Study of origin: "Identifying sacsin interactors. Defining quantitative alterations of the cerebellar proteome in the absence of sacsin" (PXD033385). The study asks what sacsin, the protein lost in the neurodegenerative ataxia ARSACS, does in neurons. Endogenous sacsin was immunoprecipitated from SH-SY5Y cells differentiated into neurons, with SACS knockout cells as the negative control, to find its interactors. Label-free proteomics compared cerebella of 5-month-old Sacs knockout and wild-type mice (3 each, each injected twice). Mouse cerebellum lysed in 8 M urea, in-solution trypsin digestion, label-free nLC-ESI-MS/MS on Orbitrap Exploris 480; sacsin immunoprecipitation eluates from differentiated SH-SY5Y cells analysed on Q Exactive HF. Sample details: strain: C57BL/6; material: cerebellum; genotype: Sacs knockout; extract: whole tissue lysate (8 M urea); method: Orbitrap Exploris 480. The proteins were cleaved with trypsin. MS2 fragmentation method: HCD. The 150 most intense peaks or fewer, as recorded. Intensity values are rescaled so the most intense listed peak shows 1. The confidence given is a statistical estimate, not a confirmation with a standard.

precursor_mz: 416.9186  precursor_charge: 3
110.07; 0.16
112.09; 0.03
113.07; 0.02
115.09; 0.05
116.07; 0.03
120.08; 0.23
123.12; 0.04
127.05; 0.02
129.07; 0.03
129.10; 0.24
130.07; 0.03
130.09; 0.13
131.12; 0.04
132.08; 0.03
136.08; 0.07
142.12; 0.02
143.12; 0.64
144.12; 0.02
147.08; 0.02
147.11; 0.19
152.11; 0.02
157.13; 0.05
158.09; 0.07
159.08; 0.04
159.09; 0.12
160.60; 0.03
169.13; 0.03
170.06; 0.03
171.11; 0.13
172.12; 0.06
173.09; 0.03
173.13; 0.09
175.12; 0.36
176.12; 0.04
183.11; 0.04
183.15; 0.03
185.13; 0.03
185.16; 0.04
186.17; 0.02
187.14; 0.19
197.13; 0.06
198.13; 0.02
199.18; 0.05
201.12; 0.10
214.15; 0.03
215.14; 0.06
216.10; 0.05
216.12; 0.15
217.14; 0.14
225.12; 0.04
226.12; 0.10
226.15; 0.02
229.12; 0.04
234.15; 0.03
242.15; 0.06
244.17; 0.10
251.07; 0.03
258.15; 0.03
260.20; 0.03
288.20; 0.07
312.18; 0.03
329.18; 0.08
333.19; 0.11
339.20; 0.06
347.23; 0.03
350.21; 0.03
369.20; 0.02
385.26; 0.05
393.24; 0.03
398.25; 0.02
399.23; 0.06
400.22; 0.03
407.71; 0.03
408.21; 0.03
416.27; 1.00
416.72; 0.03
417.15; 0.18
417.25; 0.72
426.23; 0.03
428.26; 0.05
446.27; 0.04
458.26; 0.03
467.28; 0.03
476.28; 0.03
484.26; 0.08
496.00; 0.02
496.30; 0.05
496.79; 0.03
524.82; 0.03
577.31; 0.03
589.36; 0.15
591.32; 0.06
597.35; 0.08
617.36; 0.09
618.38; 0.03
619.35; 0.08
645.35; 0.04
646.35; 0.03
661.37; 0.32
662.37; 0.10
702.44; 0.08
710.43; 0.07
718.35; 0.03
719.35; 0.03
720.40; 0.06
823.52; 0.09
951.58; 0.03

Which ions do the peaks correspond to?
175.12: y1, 312.18: y2, 484.26: y4, 597.35: y5, 710.43: y6, 823.52: y7, 951.58: y8, 524.82: y9++, 350.21: y9+++, 201.12: b2, 426.23: b4, 158.09: y1-NH3, 467.28: y8-H2O++, 183.11: b2-H2O, 173.13: a2, 110.07: imm H, 112.09: imm R-NH3, 176.12: y1 isotope

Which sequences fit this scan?
ISPQLLLATHR 99%